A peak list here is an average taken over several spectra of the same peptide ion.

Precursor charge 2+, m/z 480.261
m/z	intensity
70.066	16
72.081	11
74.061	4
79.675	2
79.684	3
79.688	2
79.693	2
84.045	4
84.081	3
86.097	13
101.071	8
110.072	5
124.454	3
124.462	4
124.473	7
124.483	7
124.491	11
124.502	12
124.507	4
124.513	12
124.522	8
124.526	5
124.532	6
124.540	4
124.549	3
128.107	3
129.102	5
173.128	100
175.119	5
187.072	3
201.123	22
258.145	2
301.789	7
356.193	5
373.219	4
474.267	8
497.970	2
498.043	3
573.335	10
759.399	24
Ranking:
- TVGEVTPTR - confident
PTMs: none; Chemical formula: C40H70N12O15; Explained intensity: 60%; Backbone bonds with an ion: 6 of 8; From protein: Riboflavin synthase (ribC, P0AFU8); Residues the ladder does not order: T1-V2, P7-T8
Fragment ions:
70.066	16	imm. P
72.081	11	imm. V
74.061	4	a_1
79.675	2	unknown
79.684	3	unknown
79.688	2	unknown
79.693	2	unknown
84.045	4	imm. E-H2O
84.081	3	unknown
86.097	13	unknown
101.071	8	unknown
110.072	5	unknown
124.454	3	unknown
124.462	4	unknown
124.473	7	unknown
124.483	7	unknown
124.491	11	unknown
124.502	12	unknown
124.507	4	unknown
124.513	12	unknown
124.522	8	unknown
124.526	5	unknown
124.532	6	unknown
124.540	4	unknown
124.549	3	unknown
128.107	3	unknown
129.102	5	unknown
173.128	100	a_2
175.119	5	y_1
187.072	3	GE internal
201.123	22	b_2
258.145	2	b_3
301.789	7	unknown
356.193	5	y_3-NH3
373.219	4	y_3
474.267	8	y_4
497.970	2	unknown
498.043	3	unknown
573.335	10	y_5
759.399	24	y_7

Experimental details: The sample is from Escherichia coli. The fragmentation method was HCD.